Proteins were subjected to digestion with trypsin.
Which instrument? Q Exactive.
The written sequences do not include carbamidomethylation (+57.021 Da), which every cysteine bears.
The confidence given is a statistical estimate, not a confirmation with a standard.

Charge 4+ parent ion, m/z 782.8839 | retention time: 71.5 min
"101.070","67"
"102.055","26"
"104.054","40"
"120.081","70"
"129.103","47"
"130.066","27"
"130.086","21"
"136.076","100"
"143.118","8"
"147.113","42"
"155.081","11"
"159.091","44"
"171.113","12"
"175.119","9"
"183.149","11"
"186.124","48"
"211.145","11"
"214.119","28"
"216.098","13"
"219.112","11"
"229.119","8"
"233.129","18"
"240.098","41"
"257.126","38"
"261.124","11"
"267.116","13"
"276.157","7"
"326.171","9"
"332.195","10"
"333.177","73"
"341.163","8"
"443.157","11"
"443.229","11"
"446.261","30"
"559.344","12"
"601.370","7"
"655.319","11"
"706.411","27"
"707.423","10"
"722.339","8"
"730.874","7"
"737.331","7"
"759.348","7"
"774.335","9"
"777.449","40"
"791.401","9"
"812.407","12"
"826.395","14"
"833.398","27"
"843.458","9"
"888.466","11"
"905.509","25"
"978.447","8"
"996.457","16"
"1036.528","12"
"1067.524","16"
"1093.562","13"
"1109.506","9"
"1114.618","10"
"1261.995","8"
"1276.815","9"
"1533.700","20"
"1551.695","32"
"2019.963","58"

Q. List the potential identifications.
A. YPLDSEKYPGWSQVEQQGMQAFLIGEK (secure)

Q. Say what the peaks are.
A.
ion	m/z
y1	147.113
y2	276.157
y3	333.177
y4	446.261
y5	559.344
y6	706.411
y7	777.449
y8	905.509
y10	1093.562
b2	261.124
b7	833.398
b8	996.457
b13	1551.695
y1-H2O	129.103
y1-NH3	130.086
y2-NH3^2+	130.066
y8-NH3	888.466
y13-H2O^2+	730.874
b8-H2O	978.447
b13-H2O	1533.700
a2	233.129
int. IG-CO	143.118
int. PG	155.081
int. IG	171.113
int. PL-CO	183.149
int. PL	211.145
int. SQ	216.098
int. AF	219.112
int. LD	229.119
int. QQ	257.126
int. PLD	326.171
int. AFL	332.195
int. PGW	341.163
int. PGWSQV	655.319
imm. Q	101.070
imm. E	102.055
imm. M	104.054
imm. F	120.081
imm. Y	136.076
imm. W	159.091

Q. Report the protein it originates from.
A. Sugar ABC transporter substrate-binding protein (FUT82_05780, A0AAE6M7A2, Treponema phagedenis), residues 384 to 410.

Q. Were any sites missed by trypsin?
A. Number missed: 1, directly after K7.

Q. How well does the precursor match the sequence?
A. Error +3.3 ppm vs. calculated m/z 782.8813.

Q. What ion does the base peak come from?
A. The m/z 136.076 peak is imm. Y, meaning the immonium ion of tyrosine.